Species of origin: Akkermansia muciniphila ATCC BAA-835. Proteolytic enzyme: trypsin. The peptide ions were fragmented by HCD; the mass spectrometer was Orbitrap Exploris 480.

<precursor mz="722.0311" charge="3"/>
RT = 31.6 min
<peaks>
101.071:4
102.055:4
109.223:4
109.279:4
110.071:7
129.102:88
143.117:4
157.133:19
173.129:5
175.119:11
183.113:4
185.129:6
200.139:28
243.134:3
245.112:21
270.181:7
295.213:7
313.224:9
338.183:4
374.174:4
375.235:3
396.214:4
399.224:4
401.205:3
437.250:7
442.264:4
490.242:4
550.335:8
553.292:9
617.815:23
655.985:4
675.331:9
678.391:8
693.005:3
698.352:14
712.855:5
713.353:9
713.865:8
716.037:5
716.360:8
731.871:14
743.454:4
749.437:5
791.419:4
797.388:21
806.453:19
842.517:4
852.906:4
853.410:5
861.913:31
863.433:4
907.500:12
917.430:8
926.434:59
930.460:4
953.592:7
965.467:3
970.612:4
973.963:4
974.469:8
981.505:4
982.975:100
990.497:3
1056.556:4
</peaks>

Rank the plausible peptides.
AKLEEMLDEAKDRMEISR
Confidence: 0.99

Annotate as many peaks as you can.
E immonium = 102.06, y_1 = 175.12, b_2-NH3 = 183.11, b_2 = 200.14, LE internal = 243.13, b_3-H2O = 295.21, b_3 = 313.22, EML internal = 374.17, y_3 = 375.24, y_6^2 = 396.21, b_4 = 442.26, y_9^2 = 553.29, y_10^2 = 617.82, y_11^2 = 675.33, y_17^3 = 698.35, p-NH3^3 = 716.36, y_12^2 = 731.87, y_6 = 791.42, y_13^2 = 797.39, y_14-H2O^2 = 852.91, y_14-H2O^2 isotope = 853.41, y_14^2 = 861.91, y_15-H2O^2 = 917.43, y_15^2 = 926.43, b_8 = 930.46, y_16-H2O^2 = 973.96, y_16-NH3^2 = 974.47, y_16^2 = 982.98
Likely interfering peptide: AIDTLKLEGDEATGAQIVYR (3+), giving b_2 = 185.13, y_2 = 338.18, b_4 = 401.21, y_3 = 437.25, y_4 = 550.34, y_5 = 678.39, y_7 = 806.45, y_8 = 907.50, b_10 = 1056.56